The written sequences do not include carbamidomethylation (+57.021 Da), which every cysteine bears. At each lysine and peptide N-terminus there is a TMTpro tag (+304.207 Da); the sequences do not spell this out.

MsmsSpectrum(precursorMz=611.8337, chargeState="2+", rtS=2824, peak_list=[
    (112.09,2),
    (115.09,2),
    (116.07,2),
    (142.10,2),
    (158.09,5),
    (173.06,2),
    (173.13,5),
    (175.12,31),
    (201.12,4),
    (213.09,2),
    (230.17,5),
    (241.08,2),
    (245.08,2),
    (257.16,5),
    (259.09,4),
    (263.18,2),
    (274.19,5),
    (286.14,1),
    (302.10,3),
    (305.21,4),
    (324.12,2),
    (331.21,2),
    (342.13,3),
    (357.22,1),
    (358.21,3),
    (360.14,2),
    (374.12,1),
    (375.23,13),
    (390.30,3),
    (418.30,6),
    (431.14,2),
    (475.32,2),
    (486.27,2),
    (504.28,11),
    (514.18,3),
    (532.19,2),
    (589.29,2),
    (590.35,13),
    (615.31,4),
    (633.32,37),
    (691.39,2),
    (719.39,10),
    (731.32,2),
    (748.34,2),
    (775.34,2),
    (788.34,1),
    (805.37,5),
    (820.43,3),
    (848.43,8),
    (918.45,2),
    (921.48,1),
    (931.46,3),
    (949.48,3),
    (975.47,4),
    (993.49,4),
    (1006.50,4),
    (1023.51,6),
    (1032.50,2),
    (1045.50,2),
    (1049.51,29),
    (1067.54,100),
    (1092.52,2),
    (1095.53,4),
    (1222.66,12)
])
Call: LGDEETVR
Assignment confidence: 99%
Next best: none
Error: +0.2 ppm
Share of listed intensity explained: 55%
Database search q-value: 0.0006
Precursor neutral mass: 1221.653 Da
Stretches of unproven order: none
Ions assigned: immonium R-NH3 (112.09) | y1-NH3 (158.09) | int(GD) (173.06) | int(TV-CO) (173.13) | y1 (175.12) | int(TV) (201.12) | int(EE-H2O) (241.08) | int(DE) (245.08) | y2-NH3 (257.16) | int(EE) (259.09) | y2 (274.19) | int(GDE) (302.10) | whole tag (305.21) | int(EET-H2O) (342.13) | y3-H2O (357.22) | y3-NH3 (358.21) | int(EET) (360.14) | int(DEE) (374.12) | y3 (375.23) | a1 (390.30) | b1 (418.30) | int(GDEE) (431.14) | b2 (475.32) | y4-H2O (486.27) | y4 (504.28) | b3 (590.35) | y5-H2O (615.31) | y5 (633.32) | a4 (691.39) | b4 (719.39) | y6-NH3 (731.32) | y6 (748.34) | y7-NH3 (788.34) | y7 (805.37) | a5 (820.43) | b5 (848.43) | a6 (921.48) | b6-H2O (931.46) | b6 (949.48) | precursor (1222.66)

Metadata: The material is from Mus musculus. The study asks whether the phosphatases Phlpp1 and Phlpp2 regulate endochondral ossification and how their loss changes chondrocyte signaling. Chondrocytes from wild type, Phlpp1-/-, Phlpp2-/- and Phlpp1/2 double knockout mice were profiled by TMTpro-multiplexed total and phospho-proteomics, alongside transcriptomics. Sample conditions: material: chondrocytes; extract: total protein (unenriched); fraction: 12. Protease for the digest: trypsin. Acquired on Orbitrap Fusion Lumos.